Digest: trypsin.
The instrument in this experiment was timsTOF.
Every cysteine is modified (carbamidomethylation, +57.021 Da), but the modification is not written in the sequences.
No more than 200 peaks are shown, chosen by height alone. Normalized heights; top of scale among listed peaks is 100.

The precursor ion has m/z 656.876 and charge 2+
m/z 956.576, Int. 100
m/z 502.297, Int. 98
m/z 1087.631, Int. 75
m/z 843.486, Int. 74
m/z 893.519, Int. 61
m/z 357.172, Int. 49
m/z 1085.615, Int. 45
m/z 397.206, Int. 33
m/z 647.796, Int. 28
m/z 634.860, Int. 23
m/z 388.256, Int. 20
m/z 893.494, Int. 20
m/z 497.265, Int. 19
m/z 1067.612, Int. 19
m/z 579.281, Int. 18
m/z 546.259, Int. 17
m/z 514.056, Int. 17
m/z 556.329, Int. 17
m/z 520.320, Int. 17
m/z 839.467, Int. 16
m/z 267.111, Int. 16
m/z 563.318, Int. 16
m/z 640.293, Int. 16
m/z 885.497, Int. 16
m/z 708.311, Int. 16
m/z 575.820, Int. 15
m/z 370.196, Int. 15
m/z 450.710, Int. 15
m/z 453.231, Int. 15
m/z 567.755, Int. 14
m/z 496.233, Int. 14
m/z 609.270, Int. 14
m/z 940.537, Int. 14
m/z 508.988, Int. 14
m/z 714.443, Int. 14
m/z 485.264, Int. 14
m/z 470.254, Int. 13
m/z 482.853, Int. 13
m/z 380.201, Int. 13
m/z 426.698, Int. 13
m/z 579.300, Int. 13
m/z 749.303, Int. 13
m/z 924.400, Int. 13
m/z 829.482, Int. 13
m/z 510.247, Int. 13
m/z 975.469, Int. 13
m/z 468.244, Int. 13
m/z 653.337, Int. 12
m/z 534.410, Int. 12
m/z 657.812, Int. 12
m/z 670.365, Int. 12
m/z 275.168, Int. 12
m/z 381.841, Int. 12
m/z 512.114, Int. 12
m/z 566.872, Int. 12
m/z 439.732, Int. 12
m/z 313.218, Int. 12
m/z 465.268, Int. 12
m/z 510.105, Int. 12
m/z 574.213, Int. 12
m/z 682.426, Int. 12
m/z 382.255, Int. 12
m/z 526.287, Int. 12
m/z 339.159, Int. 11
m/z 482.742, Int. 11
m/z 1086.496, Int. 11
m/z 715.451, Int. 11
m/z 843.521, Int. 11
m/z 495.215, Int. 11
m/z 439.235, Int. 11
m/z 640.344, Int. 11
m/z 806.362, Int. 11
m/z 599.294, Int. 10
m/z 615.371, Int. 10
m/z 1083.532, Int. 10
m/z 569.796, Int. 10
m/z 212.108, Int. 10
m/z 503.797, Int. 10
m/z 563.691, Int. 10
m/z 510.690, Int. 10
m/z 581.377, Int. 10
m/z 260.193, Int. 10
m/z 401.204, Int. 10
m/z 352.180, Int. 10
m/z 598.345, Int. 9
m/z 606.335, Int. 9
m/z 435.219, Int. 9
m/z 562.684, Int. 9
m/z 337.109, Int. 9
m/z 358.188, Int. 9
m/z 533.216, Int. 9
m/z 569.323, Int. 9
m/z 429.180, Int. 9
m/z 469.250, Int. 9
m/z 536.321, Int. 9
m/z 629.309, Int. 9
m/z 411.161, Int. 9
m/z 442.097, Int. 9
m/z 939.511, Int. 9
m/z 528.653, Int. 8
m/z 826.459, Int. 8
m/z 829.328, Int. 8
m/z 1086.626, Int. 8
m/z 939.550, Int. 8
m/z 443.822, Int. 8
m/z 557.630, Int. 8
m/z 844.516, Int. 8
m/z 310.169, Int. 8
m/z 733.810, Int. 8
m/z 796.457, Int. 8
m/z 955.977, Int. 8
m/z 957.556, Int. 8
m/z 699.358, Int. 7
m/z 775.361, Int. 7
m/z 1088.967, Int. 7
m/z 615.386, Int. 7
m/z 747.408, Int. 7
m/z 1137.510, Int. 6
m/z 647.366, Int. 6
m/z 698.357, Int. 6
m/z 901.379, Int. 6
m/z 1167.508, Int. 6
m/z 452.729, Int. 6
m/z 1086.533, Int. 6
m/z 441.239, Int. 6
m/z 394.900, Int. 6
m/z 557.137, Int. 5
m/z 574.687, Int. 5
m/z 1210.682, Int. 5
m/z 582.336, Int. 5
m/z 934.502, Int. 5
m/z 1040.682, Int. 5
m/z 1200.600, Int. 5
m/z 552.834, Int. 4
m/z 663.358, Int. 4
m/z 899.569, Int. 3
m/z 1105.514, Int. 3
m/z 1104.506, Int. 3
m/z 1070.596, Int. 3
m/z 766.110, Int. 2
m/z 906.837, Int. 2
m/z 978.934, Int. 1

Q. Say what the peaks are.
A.
y(2)	275.168
y(3)	388.256
y(4)	502.297
y(5)	615.371
y(6)	714.443
y(7)	843.486
y(8)	956.576
y(9)	1085.615
b(3)	357.172
b(4)	470.254
b(5)	599.294
b(6)	698.357
y(4)-NH3	485.264
y(5)-NH3	598.345
y(7)-NH3	826.459
y(8)-NH3	939.550
y(9)-H2O	1067.612
b(3)-H2O	339.159
b(4)-NH3	453.231
a(6)	670.365
y(6) M+1	715.451
y(9) M+1	1086.626

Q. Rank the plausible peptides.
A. NLELEVINLQK, 0.99

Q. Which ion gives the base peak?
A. m/z 956.576 is y(8): the last 8 residues (LEVINLQK), charge 1+.

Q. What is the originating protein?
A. Kinesin family member 4A (KIF4A, A0A3Q1LNN6), residues 564 to 574.